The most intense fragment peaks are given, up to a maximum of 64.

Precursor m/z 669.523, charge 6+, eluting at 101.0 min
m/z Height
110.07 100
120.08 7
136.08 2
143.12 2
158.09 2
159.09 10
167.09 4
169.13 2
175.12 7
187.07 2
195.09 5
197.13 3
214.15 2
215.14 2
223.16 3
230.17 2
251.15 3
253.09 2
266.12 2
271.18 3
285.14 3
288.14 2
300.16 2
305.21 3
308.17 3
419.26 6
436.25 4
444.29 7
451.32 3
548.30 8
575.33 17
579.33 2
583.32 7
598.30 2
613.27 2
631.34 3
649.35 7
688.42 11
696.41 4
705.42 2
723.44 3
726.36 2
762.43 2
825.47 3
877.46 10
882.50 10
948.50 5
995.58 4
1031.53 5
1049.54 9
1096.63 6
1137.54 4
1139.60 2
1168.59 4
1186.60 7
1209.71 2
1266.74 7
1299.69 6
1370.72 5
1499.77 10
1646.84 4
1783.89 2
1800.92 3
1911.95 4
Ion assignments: 175.12 -> y1 +R, 444.29 -> y4 +GVL, 575.33 -> y5 +M, 688.42 -> y6 +L, 825.47 -> y7 +H, 882.50 -> y8 +G, 995.58 -> y9 +L, 1096.63 -> y10 +T, 1209.71 -> y11 +L, 1266.74 -> y12 +G, 419.26 -> b1 +[TMTpro]-N, 548.30 -> b2 +E, 649.35 -> b3 +T, 762.43 -> b4 +L, 877.46 -> b5 +D, 948.50 -> b6 +A, 1049.54 -> b7 +T, 1186.60 -> b8 +H, 1299.69 -> b9 +L, 1370.72 -> b10 +A, 1499.77 -> b11 +E, 1646.84 -> b12 +F, 1783.89 -> b13 +H, 1911.95 -> b14 +Q, 158.09 -> y1-NH3, 271.18 -> y2-NH3, 631.34 -> b3-H2O, 1031.53 -> b7-H2O, 1168.59 -> b8-H2O, 167.09 -> int. HG-CO, 187.07 -> int. DA, 195.09 -> int. HG, 197.13 -> int. TL-H2O, 215.14 -> int. TL, 223.16 -> int. HL-CO, 251.15 -> int. HL, 253.09 -> int. DH, 266.12 -> int. HQ, 285.14 -> int. FH, 288.14 -> int. MGV, 300.16 -> int. LDA, 308.17 -> int. HGL, 110.07 -> immonium H, 120.08 -> immonium F, 305.21 -> whole tag
ID: [TMTpro]-NETLDATHLAEFHQIEGVIADHGLTLGHLMGVLR (99%)
Mods: a TMTpro tag on the N-terminus
Formula: C171[13C]7H284N48[15N]2O53S
Explained intensity: 84%
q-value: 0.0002
Measured neutral mass: 4011.094 Da
Residues the ladder does not order: I15-H22, G31-L33

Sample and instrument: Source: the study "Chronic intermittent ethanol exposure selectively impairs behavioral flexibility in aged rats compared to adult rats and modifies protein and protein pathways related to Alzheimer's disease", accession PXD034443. Species: Rattus norvegicus. Recorded for this sample: material: hippocampus; time: young adult (8 weeks old at start); tmt mix: ethanol gavage and water gavage rats; fraction: 6. The peptides come from proteins digested with trypsin. Which instrument? Q Exactive HF.